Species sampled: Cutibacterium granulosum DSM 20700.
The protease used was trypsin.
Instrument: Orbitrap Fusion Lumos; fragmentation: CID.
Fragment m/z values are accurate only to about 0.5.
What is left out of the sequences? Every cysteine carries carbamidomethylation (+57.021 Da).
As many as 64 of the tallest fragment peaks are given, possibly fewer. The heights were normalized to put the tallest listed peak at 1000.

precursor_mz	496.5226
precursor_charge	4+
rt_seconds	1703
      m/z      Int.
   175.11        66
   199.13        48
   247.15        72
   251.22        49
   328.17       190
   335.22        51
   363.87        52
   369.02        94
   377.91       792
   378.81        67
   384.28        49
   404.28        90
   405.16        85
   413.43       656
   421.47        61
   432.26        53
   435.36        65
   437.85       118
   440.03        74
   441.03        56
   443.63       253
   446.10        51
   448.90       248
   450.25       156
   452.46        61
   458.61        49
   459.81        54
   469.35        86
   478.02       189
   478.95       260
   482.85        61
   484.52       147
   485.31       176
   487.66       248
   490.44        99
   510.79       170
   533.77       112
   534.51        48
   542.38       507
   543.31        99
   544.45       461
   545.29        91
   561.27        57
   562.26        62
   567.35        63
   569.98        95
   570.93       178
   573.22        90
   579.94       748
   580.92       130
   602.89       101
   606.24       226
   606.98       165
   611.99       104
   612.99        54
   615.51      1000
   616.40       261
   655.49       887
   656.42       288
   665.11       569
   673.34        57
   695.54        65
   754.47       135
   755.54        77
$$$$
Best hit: RAGVTGIVAATSGSHTDALAK, 99%
Monoisotopic mass: 1982.0545 Da; Mass error: +3.4 ppm; Explained intensity: 58%; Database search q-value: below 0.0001; Precursor neutral mass: 1982.061 Da
Peak annotations: b7^2+ = 328.17, b8^2+ = 377.91, b9^2+ = 413.43, b10^2+ = 448.90, b5 = 485.31, b11-H2O^2+ = 490.44, b6 = 542.38, b6 13C = 543.31, y11^2+ = 544.45, y12^2+ = 579.94, y13^2+ = 615.51, b7 = 655.49, b7 13C = 656.42, y14^2+ = 665.11, b8 = 754.47